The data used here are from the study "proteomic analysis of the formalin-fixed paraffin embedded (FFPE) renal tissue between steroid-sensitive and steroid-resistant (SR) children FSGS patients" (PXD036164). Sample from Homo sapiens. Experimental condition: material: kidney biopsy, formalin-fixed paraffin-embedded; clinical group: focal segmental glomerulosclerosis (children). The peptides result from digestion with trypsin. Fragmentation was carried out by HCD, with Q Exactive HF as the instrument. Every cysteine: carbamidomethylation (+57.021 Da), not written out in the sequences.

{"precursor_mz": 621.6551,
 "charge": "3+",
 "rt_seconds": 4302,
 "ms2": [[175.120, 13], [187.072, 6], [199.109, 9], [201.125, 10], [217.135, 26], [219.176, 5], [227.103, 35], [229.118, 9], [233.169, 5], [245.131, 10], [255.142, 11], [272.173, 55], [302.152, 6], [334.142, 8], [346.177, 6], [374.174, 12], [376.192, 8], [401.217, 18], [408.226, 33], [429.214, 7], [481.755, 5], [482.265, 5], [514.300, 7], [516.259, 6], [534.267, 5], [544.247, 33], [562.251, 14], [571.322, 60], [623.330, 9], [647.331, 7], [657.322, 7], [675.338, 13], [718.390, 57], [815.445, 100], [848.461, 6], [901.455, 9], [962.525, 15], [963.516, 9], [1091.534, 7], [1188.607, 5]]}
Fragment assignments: y1 175.120; b2 187.072; internal-PE-CO 199.109; internal-ID-CO 201.125; internal-FP-CO 217.135; internal-PE 227.103; internal-ID 229.118; internal-FP 245.131; y2 272.173; internal-PFG 302.152; b3 334.142; internal-PEF 374.174; y3 401.217; y7++ 408.226; b4-H2O 429.214; y8++ 481.755; y4 514.300; b5-H2O 544.247; b5 562.251; y5 571.322; b6-H2O 657.322; b6 675.338; y6 718.390; y7 815.445; y10 1188.607
Putative peptide: Q(+0.98)GFIDLPEFPFGLEPR (98%)
Calculated monoisotopic mass: 1861.9251 Da
Matched intensity: 83%
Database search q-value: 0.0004
Protein: Betaine--homocysteine S-methyltransferase 1 (BHMT, Q93088)
Taxon: Homo sapiens
Measured neutral mass: 1861.943 Da
Residues whose order the peaks leave open: Q1-G2, I4-D5, P7-E8